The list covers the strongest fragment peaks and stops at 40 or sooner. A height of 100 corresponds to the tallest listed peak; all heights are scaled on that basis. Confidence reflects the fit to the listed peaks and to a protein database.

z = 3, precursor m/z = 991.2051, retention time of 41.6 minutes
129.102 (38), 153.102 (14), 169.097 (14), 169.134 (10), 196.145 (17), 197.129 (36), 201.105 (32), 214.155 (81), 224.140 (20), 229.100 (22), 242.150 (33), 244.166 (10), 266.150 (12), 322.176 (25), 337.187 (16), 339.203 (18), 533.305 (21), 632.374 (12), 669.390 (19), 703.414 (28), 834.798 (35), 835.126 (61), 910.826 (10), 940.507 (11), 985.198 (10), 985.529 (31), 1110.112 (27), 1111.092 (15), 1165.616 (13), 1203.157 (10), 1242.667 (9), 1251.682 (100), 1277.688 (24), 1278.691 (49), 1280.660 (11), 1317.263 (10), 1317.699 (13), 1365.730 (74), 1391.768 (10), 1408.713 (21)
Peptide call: QLPMPSVSGAQIKLLGADYEQLVNSKGK
Match confidence: 90%
Calculated monoisotopic mass: 2970.5848 Da; Bonds covered: 11 of 27; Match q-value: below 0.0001
Peak assignments:
mz,ion
129.10,y1-H2O
201.11,PM-CO internal
214.16,a2
224.14,b2-H2O
229.10,PM internal
242.15,b2
322.18,b3-NH3
339.20,b3
533.31,y5
632.37,y6
910.83,y26+++
985.20,parent-H2O+++
985.53,b19++
1110.11,y21++
1165.62,y10
1203.16,y23++
1242.67,y24-H2O++
1251.68,y24++
1280.66,y11
1365.73,y26++
1408.71,y13

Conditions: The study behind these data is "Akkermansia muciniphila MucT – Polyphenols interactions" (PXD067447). Origin (species): Akkermansia muciniphila ATCC BAA-835. Experimental condition: strain: MucT (ATCC BAA-835); material: cells; medium: basal medium; treatment: vehicle control; time: 21 h. Digested with trypsin. Acquisition: HCD on Orbitrap Exploris 480.